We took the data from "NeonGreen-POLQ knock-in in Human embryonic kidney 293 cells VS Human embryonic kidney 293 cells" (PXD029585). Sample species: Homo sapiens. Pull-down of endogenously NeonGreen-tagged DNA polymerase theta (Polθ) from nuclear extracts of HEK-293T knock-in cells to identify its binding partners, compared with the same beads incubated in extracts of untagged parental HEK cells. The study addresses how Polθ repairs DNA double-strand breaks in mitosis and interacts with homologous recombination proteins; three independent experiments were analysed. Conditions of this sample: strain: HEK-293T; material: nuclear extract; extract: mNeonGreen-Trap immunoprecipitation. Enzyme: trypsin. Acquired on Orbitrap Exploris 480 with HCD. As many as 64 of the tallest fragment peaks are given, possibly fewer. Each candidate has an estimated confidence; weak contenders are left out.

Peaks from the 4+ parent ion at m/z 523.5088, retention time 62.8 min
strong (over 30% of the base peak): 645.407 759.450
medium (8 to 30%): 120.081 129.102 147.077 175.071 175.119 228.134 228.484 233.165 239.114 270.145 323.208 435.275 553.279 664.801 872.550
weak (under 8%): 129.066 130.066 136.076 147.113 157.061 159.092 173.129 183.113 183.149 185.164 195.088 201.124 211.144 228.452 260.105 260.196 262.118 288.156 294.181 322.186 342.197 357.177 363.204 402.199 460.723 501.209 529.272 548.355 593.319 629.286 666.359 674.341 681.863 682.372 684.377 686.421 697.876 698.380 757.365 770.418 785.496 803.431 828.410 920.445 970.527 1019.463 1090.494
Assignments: 147.113 -> y1 +K, 294.181 -> y2 +F, 553.279 -> y4 +MQ, 666.359 -> y5 +L, 681.863 -> y12(2+), 239.114 -> b2 +TH, 501.209 -> b4 +FD, 629.286 -> b11(2+), 664.801 -> b12(2+) +A, 129.102 -> y1-18, 120.081 -> F immonium
Possible peptides: {"THFDPMGVRTDAPLMQFK": "99%"}
Theoretical neutral mass: 2090.0078 Da; Mass error: -0.8 ppm; Intensity explained: 19%; Backbone bonds with an ion: 9 of 17; Protein match: tRNA (guanine(27)-N(2))-dimethyltransferase (TRMT1L, Q7Z2T5); Measured neutral mass: 2090.006 Da; Order not fixed by the main ion series: T1-H2, F3-D4, P5-M6, G7-D11, M15-Q16
Likely co-fragmented peptide: SSLNPILFR, charge 2, m/z 523.80; its peaks: 175.071 -> b2, 175.119 -> y1, 288.156 -> b3, 322.186 -> y2, 402.199 -> b4, 548.355 -> y4, 645.407 -> y5, 759.450 -> y6